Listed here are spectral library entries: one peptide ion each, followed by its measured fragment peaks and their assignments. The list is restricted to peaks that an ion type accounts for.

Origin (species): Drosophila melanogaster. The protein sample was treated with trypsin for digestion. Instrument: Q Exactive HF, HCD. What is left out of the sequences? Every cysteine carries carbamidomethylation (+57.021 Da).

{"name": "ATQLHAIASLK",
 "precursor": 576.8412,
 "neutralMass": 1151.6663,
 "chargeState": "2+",
 "ms2": {"84.045": [35, "imm Q-NH3"], "84.081": [100, "imm K-NH3"], "86.097": [89, "imm L/I"], "101.071": [46, "imm Q"], "110.072": [28, "imm H"], "129.102": [66, "y1-H2O"], "130.087": [61, "y1-NH3"], "147.113": [76, "y1"], "155.082": [8, "b2-H2O"], "260.197": [9, "y2"], "283.141": [17, "b3-H2O"], "301.151": [31, "b3"], "418.268": [10, "y4"], "602.392": [31, "y6"], "622.334": [13, "b6"], "739.448": [43, "y7"], "806.453": [9, "b8"]}}
ID confidence: 99%